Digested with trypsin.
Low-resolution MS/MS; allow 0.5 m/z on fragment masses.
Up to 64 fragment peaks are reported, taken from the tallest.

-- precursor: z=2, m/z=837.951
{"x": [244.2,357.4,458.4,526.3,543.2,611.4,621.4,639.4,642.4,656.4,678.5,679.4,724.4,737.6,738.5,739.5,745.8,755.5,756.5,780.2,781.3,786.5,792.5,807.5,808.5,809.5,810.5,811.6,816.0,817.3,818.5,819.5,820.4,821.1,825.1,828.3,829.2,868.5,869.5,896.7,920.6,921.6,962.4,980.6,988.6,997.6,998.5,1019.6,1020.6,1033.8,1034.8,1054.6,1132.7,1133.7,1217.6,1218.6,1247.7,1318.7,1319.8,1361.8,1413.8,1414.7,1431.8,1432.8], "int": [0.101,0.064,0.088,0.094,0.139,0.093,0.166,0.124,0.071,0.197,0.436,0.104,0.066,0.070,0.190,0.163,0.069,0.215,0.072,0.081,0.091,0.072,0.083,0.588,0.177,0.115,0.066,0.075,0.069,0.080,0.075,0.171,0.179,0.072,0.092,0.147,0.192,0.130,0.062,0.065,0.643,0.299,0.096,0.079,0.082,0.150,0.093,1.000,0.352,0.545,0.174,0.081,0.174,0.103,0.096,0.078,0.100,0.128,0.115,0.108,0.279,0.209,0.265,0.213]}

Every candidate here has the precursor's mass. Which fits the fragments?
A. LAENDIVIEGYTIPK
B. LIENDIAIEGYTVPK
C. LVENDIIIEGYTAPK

Option A, LAENDIVIEGYTIPK.

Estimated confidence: high
Ions assigned:
* 244.2 = y2
* 357.4 = y3
* 458.4 = y4
* 526.3 = b5-NH3
* 543.2 = b5
* 621.4 = y5
* 639.4 = b6-NH3
* 656.4 = b6
* 678.5 = y6
* 679.4 = y6 isotope
* 738.5 = b7-NH3
* 745.8 = y13++
* 755.5 = b7
* 756.5 = b7 isotope
* 807.5 = y7
* 808.5 = y7 isotope
* 829.2 = parent-H2O++
* 868.5 = b8
* 869.5 = b8 isotope
* 920.6 = y8
* 921.6 = y8 isotope
* 980.6 = b9-NH3
* 997.6 = b9
* 998.5 = b9 isotope
* 1019.6 = y9
* 1020.6 = y9 isotope
* 1054.6 = b10
* 1132.7 = y10
* 1133.7 = y10 isotope
* 1217.6 = b11
* 1218.6 = b11 isotope
* 1247.7 = y11
* 1318.7 = b12
* 1319.8 = b12 isotope
* 1361.8 = y12
* 1413.8 = b13-H2O
* 1431.8 = b13
* 1432.8 = b13 isotope